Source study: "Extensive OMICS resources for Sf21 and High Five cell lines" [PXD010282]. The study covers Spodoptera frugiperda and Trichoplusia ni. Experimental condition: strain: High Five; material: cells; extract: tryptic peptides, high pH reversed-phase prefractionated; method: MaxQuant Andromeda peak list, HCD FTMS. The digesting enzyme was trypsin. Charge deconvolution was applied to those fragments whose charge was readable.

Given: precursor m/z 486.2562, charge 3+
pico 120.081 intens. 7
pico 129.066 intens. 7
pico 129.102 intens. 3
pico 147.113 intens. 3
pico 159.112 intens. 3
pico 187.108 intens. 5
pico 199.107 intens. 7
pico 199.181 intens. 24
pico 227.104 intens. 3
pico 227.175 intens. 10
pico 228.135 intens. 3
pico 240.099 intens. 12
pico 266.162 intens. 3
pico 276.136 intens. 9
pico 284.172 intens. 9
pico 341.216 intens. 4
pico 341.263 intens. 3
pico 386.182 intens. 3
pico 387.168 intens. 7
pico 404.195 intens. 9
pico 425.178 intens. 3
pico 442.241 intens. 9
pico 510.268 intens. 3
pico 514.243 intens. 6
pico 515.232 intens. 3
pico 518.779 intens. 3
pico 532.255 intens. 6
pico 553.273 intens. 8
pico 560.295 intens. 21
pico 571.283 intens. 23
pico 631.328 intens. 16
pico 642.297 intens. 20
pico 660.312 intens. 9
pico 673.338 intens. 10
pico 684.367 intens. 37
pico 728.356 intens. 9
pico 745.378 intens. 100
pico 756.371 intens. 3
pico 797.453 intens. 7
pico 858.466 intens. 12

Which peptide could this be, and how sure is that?
1. QQFQQILESAHK [0.99]

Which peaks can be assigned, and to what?
imm F	120.081
y1-H2O	129.102
y1	147.113
IL-CO internal	199.181
IL internal	227.175
b2-NH3	240.099
y2-H2O	266.162
QF internal	276.136
y2	284.172
b3-H2O	386.182
b3-NH3	387.168
b3	404.195
ESAH internal	425.178
y4	442.241
b4-H2O	514.243
b4-NH3	515.232
y9-NH3++	518.779
b4	532.255
y5-H2O	553.273
y5	571.283
b5-H2O	642.297
b5	660.312
y6	684.367
b6-NH3	756.371
y7	797.453

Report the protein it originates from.
Protein odr-4 homolog (LOC118281033, A0A9R0DJS3, Spodoptera frugiperda), residues 211 to 222; the same sequence is also encoded elsewhere (other genes: 2).

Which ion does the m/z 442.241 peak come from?
m/z 442.241 is labelled y4, which refers to the last 4 residues (SAHK), charge 1+.